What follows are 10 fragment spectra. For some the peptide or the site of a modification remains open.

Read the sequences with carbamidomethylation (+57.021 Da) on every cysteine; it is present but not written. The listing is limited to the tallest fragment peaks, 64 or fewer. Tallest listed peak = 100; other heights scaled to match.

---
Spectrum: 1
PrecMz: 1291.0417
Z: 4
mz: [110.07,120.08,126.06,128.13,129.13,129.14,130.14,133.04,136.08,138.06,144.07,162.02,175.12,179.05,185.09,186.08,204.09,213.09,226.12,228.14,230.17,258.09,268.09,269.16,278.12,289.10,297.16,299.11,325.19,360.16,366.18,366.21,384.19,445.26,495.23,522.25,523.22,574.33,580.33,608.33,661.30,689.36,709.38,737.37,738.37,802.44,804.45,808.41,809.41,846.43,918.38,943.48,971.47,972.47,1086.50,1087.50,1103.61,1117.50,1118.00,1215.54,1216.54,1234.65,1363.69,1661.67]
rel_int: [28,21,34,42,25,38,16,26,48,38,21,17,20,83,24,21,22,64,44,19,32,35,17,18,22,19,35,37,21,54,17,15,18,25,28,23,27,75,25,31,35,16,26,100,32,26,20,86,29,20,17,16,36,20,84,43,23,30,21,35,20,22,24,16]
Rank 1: none found

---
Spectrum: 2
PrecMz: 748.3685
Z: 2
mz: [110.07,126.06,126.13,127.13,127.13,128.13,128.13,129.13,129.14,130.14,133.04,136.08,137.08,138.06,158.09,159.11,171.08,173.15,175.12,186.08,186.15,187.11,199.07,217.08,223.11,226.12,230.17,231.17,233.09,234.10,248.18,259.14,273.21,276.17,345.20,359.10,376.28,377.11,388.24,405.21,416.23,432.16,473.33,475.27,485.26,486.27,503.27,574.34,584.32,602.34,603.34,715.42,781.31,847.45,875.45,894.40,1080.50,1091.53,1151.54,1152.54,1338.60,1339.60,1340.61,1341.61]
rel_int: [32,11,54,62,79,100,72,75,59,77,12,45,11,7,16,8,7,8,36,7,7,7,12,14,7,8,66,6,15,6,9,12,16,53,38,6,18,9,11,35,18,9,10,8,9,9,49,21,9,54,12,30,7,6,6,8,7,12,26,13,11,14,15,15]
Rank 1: SQ(deam)QASVEWYIQR
ID confidence: 85%
Other possibilities: other - 15%
Ion assignments: immonium Y (136.08) | y1-17 (158.09) | y1 (175.12) | b2-18 (199.07) | b2 (217.08) | b3 (345.20) | a4 (388.24) | b4 or y3 (416.23) | a5 (475.27) | b5-18 (485.26) | b5-17 (486.27) | b5 (503.27) | a6 (574.34) | b6-18 (584.32) | b6 (602.34) | b6+i (603.34) | y6 (894.40) | y9 (1151.54) | y9+i (1152.54)

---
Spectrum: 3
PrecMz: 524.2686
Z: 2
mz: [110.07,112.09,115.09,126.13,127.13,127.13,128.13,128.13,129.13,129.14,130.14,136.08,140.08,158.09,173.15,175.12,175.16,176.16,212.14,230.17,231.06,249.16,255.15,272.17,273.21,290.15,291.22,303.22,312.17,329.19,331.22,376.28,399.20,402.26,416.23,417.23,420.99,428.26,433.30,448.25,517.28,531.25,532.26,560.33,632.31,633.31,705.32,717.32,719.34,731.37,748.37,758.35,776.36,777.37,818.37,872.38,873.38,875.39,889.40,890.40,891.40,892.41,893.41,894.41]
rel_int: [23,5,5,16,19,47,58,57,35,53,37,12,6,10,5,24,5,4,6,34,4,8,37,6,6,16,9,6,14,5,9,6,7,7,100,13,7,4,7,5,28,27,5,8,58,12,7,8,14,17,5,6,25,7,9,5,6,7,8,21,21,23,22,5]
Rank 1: DRGSN(deam)TIGAR
ID confidence: 90%
Ion assignments: y1-17 (158.09) | y1 (175.12) | b2-17 (255.15) | b2 (272.17) | y3 (303.22) | b3-17 (312.17) | b3 (329.19) | y4 (416.23) | y4+i (417.23) | y5 (517.28) | b5 (531.25) | b5+i (532.26) | y6 (632.31) | y6+i (633.31) | a7 (717.32) | y7 (719.34) | y8-18 (758.35) | y8 (776.36) | y8+i (777.37) | b9 (873.38)

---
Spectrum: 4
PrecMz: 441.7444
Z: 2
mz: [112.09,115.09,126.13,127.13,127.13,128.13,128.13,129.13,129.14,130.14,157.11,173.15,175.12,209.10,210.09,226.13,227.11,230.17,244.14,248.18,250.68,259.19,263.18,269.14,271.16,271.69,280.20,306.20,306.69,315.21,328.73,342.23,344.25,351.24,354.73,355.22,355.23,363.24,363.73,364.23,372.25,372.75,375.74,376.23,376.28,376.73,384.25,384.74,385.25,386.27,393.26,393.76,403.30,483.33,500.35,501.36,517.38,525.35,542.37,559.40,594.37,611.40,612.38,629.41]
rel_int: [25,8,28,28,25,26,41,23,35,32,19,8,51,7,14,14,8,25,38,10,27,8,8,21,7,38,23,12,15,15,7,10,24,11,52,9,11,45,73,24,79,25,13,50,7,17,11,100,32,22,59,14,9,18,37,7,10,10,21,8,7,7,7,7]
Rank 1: KN(deam)QKAHR
ID confidence: 30%
Other possibilities: TAGGAVPGPR - 5%; other - 65%
Ion assignments under the best match: y1-18 (157.11) | y1 (175.12) | b2-18 (226.13) | b2 (244.14) | a3 (344.25) | b6^2 (354.73) | b3-17 (355.23) | b3 (372.25) | b4-17 (483.33) | b4 (500.35) | b4+i (501.36)

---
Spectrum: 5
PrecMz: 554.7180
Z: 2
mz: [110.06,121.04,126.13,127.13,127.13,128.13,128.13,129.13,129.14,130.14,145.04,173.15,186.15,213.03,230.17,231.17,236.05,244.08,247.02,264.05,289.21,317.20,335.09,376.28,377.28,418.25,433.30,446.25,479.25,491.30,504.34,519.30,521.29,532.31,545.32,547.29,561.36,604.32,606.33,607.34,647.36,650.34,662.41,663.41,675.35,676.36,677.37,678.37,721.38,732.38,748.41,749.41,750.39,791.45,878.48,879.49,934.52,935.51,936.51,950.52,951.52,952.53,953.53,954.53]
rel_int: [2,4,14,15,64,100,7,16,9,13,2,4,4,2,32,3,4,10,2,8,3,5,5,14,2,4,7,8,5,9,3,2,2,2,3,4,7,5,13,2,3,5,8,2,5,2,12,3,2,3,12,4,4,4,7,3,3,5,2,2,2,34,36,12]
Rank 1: unknown

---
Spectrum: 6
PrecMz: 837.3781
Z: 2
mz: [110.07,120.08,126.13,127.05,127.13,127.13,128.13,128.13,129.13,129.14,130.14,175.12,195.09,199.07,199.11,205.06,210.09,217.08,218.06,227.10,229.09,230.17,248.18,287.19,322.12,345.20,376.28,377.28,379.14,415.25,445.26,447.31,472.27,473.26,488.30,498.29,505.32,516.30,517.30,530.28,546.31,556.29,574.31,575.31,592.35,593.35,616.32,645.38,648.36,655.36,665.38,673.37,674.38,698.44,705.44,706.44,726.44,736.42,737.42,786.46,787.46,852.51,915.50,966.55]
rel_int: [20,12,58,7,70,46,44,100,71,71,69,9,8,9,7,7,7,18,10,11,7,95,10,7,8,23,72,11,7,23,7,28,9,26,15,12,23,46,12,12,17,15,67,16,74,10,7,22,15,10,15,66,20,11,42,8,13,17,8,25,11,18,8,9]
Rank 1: KTGQQ(deam)Q(deam)LEYSSCSR
ID confidence: 80%
Other possibilities: KTGQ(deam)QQ(deam)LEYSSCSR - 10%; KTGQ(deam)Q(deam)QLEYSSCSR - 10%
The fragments leave the site open.
Ion assignments under the best match: y1 (175.12) | b2 (230.17) | b3 (287.19) | b4 (415.25) | a5 (516.30) | a6 (645.38) | b6-18 (655.36) | b6 (673.37) | b6+i (674.38) | b7 (786.46) | b7+i (787.46) | b8 (915.50)

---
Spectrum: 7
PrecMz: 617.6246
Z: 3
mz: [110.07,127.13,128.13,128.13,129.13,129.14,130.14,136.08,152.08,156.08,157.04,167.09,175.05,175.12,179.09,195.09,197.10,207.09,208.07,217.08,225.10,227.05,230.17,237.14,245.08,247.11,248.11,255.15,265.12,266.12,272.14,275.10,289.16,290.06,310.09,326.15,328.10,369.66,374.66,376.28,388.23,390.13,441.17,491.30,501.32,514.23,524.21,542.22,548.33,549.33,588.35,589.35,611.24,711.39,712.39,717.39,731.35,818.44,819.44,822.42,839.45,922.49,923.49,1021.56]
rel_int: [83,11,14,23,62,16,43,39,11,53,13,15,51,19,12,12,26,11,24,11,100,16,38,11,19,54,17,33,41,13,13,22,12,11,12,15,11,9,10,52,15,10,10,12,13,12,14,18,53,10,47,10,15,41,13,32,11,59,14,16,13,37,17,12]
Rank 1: KETRPVQMM(ox)WQ(deam)EDR
ID confidence: 75%
Other possibilities: KETRPVQM(ox)MWQ(deam)EDR - 20%
The fragments leave the site open.
Ion assignments under the best match: y1 (175.05) | a2 (230.17) | y2-18 (272.14) | y6^2 (441.17) | y4 (548.33) | y4+i (549.33) | b6 (711.39) | b6+i (712.39) | b7 (839.45)

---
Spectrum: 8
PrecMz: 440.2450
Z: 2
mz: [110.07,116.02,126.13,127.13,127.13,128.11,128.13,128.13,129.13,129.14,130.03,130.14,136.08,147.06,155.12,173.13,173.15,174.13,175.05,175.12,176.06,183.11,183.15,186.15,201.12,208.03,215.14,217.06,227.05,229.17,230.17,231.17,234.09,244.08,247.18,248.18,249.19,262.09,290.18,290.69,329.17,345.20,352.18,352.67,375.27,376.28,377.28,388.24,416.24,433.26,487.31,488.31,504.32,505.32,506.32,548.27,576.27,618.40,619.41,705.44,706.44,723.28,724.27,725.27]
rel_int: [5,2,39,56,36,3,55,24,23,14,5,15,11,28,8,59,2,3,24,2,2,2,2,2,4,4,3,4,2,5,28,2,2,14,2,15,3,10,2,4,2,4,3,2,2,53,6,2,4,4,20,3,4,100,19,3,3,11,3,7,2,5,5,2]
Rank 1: IN(deam)YIIDK
ID confidence: 95%
Ion assignments: immonium Y (136.08) | y1 (147.06) | a2 (201.12) | b2 (229.17) | y2-18 (244.08) | y2 (262.09) | b4-18 (487.31) | b4 (505.32) | b4+i (506.32) | b5 (618.40) | b5+i (619.41)

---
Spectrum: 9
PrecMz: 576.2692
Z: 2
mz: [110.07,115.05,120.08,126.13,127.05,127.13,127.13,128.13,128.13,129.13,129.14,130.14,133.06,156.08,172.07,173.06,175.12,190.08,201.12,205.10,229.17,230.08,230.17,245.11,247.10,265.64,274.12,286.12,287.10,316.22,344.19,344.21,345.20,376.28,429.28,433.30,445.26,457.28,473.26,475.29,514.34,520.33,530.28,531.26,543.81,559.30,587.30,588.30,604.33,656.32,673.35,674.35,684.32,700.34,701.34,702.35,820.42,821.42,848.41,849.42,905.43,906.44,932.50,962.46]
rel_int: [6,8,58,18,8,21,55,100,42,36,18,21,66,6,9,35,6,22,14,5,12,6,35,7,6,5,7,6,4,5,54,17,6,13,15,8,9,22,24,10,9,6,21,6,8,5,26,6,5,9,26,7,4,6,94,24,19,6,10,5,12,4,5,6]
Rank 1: DEVQ(deam)LDFER
ID confidence: 25%
Other possibilities: DEVQLDFER as its M+1 isotope - 20%; SESEESRTAR - 10%; other - 45%
Ion assignments under the best match: immonium F (120.08) | y1 (175.12) | b2 (245.11) | y2-18 (286.12) | a3 (316.22) | b3 (344.19) | y3-18 (433.30) | a4 or y7-18^2 (445.26) | b4 (473.26) | a6 (673.35) | b6-17 (684.32) | b6 (701.34) | b6+i (702.35) | a7 (820.42) | b7 (848.41) | b7+i (849.42)

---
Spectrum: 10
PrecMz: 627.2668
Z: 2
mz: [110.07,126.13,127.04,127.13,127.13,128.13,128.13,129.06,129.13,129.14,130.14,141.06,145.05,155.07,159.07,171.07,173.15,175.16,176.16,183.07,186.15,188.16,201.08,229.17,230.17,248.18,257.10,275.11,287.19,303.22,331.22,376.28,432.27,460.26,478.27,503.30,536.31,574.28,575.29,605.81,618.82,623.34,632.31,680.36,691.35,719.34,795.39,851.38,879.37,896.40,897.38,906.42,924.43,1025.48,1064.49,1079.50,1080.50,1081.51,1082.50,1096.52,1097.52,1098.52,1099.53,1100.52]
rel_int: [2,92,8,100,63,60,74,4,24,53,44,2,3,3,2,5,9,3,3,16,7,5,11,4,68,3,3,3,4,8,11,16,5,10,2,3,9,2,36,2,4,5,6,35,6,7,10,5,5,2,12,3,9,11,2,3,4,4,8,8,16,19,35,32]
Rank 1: none found

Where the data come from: The sample was taken from Mus musculus. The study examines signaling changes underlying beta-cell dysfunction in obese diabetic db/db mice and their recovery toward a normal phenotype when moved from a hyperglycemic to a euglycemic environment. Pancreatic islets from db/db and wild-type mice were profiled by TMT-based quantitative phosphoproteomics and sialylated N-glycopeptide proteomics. The fragment scans are low resolution (about ±0.5 m/z).